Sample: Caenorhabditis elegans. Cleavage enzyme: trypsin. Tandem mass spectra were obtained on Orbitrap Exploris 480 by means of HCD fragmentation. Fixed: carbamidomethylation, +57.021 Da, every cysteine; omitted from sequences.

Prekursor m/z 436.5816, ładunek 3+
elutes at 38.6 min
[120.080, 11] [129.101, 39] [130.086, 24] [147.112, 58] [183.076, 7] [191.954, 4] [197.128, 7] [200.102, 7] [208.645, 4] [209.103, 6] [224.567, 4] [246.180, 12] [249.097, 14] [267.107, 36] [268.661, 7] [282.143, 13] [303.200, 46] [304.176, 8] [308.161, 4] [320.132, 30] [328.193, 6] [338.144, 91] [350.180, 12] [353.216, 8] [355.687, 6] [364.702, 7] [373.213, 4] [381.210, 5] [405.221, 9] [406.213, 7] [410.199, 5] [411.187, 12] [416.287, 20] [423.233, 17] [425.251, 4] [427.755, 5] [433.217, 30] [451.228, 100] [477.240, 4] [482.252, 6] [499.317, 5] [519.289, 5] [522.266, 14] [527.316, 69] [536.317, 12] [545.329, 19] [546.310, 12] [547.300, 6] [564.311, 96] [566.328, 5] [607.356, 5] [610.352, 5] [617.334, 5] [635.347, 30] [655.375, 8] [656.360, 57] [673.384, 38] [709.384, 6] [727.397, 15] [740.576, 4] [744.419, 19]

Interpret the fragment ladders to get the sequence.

The 3+ precursor ion, m/z 436.5816, has neutral mass 1306.723 Da.

y ions in order from the C-terminus, measured from water plus a proton (19.018):
y1 147.112: +128.094 = K
y2 246.180: +99.068 = V
y3 303.200: +57.020 = G
y4 416.287: +113.087 = L/I
y5 545.329: +129.042 = a gap consistent with E
y6 673.384: +128.055 = Q
y7 744.419: +71.035 = A
Remaining mass between the last y ion and MH+: 563.31 = a gap, not read here

The b ions, taken from the N-terminus, build up from a proton (1.007):
b2 267.107: +266.100 = maybe E + H; order not shown
b3 338.144: +71.037 = A
b4 451.228: +113.084 = L/I
b5 564.311: +113.083 = L/I
b6 635.347: +71.036 = A

Together the steps give [gap 266.100]ALLAQ[gap 129.042]LGVK, with each open stretch written as its mass. L = Leu or Ile.

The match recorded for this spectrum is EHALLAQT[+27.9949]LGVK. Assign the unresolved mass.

EH accounts for the 266.100 gap (calc. 266.102).
T[+27.9949] accounts for the 129.042 gap (calc. 129.043).
Whole peptide: calculated 1306.725 Da, measured 1306.723.

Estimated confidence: 0.90
Identified fragments:
- 451.23: b4+
- 564.31: b5+
- 338.14: b3+
- 527.32: y5-H2O+
- 147.11: y1+
- 656.36: y6-NH3+
- 303.20: y3+
- 129.10: y1-H2O+
- 673.38: y6+
- 267.11: b2+
- 635.35: b6+
- 433.22: b4-H2O+
- 320.13: b3-H2O+
- 130.09: y1-NH3+
- 416.29: y4+
- 744.42: y7+
- 545.33: y5+
- 423.23: a4+
- 727.40: y7-NH3+
- 249.10: b2-H2O+
- 536.32: a5+
- 246.18: y2+
- 655.38: y6-H2O+
- 200.10: AQ internal
- 209.10: HA internal
- 328.19: y6-H2O++
- 607.36: a6+
- 617.33: b6-H2O+
- 208.65: y4++